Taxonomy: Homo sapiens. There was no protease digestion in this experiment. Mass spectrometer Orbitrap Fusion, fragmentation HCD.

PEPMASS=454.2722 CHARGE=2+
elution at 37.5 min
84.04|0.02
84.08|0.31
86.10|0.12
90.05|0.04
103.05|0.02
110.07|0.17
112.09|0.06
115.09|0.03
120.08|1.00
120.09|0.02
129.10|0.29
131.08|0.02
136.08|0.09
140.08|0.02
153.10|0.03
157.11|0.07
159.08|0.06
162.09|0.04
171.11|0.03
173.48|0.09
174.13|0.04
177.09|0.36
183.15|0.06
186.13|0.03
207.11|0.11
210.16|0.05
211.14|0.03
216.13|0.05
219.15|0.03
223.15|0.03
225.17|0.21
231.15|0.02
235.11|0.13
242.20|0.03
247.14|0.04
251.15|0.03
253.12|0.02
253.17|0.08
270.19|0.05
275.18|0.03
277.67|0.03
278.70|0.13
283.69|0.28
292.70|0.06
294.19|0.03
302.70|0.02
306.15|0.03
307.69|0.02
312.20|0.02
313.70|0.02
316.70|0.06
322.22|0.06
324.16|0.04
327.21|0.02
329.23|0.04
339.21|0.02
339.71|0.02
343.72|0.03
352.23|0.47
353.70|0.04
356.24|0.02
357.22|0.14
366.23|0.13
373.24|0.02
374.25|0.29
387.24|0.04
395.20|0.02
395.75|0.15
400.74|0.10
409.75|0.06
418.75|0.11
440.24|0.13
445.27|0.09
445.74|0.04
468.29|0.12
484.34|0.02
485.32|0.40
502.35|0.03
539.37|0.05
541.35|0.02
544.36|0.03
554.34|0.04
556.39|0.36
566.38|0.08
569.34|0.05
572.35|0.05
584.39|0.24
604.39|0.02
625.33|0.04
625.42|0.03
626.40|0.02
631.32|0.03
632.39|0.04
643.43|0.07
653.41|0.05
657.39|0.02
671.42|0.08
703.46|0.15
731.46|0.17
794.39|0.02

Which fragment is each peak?
y1 = 90.05 | y2 = 177.09 | y3 = 324.16 | b2 = 270.19 | b3 = 357.22 | b4 = 485.32 | b5 = 584.39 | b5 2+ = 292.70 | b6 = 731.46 | b6 2+ = 366.23 | b7 2+ = 409.75 | y2-H2O = 159.08 | y3-H2O = 306.15 | b2-NH3 = 253.17 | b3-H2O = 339.21 | b4-NH3 = 468.29 | b5-H2O = 566.38 | b5-H2O 2+ = 283.69 | b7-H2O 2+ = 400.74 | a2 = 242.20 | a3 = 329.23 | a5 = 556.39 | a6 = 703.46 | p-H2O 2+ = 445.27 | int(FS-CO) = 207.11 | int(SK) = 216.13 | int(VF-CO) = 219.15 | int(FS) = 235.11 | int(VF) = 247.14 | Imm-K-NH3 = 84.08 | Imm-L/I = 86.10 | Imm-R-NH3 = 112.09 | Imm-F = 120.08

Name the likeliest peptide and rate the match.
RLSKVFSA, 0.99

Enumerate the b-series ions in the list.
b2, b3, b4, b5, b6 and b7.

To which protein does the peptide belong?
U3 small nucleolar RNA-associated protein 6 homolog (UTP6, Q9NYH9), residues 125 to 132.